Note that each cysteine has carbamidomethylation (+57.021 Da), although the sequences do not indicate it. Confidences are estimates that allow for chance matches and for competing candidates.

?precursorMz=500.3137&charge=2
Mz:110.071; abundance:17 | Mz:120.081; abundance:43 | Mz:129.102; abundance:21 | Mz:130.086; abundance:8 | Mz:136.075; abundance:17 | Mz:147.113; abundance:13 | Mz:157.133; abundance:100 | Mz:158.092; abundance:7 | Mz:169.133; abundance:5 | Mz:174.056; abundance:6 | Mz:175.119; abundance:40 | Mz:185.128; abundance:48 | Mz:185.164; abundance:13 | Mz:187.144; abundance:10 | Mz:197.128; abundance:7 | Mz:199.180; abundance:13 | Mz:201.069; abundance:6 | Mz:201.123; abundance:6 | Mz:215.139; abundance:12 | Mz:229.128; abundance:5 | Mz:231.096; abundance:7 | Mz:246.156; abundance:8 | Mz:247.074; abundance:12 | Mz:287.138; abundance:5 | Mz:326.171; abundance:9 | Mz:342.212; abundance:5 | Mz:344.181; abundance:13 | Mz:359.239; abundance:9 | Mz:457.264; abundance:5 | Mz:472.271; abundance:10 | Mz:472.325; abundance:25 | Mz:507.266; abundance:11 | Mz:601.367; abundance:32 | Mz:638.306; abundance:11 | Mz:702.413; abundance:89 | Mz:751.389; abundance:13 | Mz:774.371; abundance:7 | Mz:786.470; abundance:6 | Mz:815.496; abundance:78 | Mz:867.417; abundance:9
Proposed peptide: AIITELLAR (very strong)
Molecular formula: C45H82N12O13; Theoretical neutral mass: 998.6124 Da; Error: +0.4 ppm; Bond coverage: 7 of 8; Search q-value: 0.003; Residues whose order the peaks leave open: A1-I2
Peak annotations: a2 157.133, y1-NH3 158.092, y1 175.119, b2 185.128, internal IT-CO 187.144, internal IT-H2O 197.128, internal IT 215.139, y2-NH3 229.128, internal TE 231.096, y2 246.156, internal ITE-H2O 326.171, y3-NH3 342.212, internal ITE 344.181, y3 359.239, internal IITE 457.264, y4 472.325, y5 601.367, y6 702.413, y7 815.496

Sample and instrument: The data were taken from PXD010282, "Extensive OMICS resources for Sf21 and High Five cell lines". The study covers Spodoptera frugiperda and Trichoplusia ni. Sample conditions: strain: Sf21; material: cells; extract: tryptic peptides, high pH reversed-phase prefractionated; method: MaxQuant Andromeda peak list, HCD FTMS. The digesting enzyme was trypsin. Multiply charged fragments may be listed at their singly charged m/z, since the data were charge-deconvoluted.